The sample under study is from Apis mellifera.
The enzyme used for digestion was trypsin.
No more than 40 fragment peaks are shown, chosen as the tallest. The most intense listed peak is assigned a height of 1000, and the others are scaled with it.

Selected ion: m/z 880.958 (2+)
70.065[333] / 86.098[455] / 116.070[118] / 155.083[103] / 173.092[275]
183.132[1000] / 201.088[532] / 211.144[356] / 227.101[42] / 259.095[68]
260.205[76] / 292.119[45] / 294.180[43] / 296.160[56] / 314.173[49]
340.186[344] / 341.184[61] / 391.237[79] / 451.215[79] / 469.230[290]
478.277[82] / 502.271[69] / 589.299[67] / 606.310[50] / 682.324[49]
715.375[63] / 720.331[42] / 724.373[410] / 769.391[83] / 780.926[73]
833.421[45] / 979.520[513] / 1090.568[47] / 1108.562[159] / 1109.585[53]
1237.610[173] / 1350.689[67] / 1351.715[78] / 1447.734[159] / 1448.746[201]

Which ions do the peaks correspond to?
260.205 y2 +LK, 391.237 y3 +M, 478.277 y4 +S, 606.310 y5 +Q, 769.391 y6 +Y, 979.520 y8 +PL, 1108.562 y9 +E, 1237.610 y10 +E, 1350.689 y11 +I, 1447.734 y12 +P, 724.373 y12(2+), 780.926 y13(2+) +L, 201.088 b2 +EA, 314.173 b3 +L, 589.299 y5-NH3, 1090.568 y9-H2O, 715.375 y12-H2O(2+), 296.160 b3-H2O, 173.092 a2, 211.144 internal LP, 227.101 internal EP, 259.095 internal EE, 340.186 internal PIE, 469.230 internal PIEE, 502.271 internal PLYQ, 720.331 internal PLYQSM, 70.065 Imm-P, 86.098 Imm-L/I, 341.184 internal PIE M+1, 1351.715 y11 M+1, 1448.746 y12 M+1

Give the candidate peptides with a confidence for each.
EALPIEEPLYQSMLK
Reliability: very strong, 99%

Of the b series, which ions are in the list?
b2 and b3.